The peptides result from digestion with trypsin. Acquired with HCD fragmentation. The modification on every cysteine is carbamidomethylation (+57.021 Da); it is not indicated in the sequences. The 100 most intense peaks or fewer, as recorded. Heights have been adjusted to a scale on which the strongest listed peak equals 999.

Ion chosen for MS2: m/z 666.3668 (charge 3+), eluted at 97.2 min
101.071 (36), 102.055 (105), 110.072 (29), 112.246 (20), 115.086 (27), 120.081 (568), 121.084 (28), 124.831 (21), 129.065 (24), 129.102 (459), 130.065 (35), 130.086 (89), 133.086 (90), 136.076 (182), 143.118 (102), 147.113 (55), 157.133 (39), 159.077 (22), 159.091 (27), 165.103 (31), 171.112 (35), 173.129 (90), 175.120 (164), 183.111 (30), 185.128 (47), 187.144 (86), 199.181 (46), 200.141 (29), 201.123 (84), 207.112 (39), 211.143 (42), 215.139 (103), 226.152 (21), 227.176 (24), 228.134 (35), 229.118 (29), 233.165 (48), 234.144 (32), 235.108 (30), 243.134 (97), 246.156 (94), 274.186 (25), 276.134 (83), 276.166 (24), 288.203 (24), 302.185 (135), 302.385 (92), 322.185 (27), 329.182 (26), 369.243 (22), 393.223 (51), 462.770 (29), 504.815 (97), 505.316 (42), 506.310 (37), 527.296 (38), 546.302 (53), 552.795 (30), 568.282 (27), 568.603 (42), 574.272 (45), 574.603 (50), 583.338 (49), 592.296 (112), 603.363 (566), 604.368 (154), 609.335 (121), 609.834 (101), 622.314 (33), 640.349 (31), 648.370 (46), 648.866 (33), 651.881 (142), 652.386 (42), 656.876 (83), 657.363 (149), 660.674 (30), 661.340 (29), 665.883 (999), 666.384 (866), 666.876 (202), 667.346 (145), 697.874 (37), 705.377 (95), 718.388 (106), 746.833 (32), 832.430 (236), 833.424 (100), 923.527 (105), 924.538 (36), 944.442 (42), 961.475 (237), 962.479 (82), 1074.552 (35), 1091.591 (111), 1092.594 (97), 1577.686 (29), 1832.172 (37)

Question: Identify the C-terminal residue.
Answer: That is arginine (R).

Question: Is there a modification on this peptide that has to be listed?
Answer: The answer is no.

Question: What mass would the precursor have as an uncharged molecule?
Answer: Computed: 1996.079 Da. Method: (m/z − 1.00728) × 3.

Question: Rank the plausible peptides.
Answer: FKKTIFSALENDPLFAR
Certainty: 0.99

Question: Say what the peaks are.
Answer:
y1	175.120
y2	246.156
y3	393.223
y4	506.310
y5	603.363
y5 2+	302.185
y6	718.388
y7	832.430
y8	961.475
y9	1074.552
b2	276.166
b8	923.527
b10 2+	583.338
b11 2+	640.349
b12 2+	697.874
y8-NH3	944.442
immonium E	102.055
immonium F	120.081
immonium F M+1	121.084
y5 M+1	604.368
b8 M+1	924.538
y8 M+1	962.479

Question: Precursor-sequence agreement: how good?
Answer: Theoretical m/z = 666.3667, thus error = +0.2 ppm.

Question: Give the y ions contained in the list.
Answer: y1, y2, y3, y4, y5, y6, y7, y8 and y9.

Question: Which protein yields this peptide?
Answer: Peroxisomal acyl-coenzyme A oxidase 3 (ACOX3, O15254), residues 47 to 63.

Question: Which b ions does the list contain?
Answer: b2, b8, b10, b11 and b12.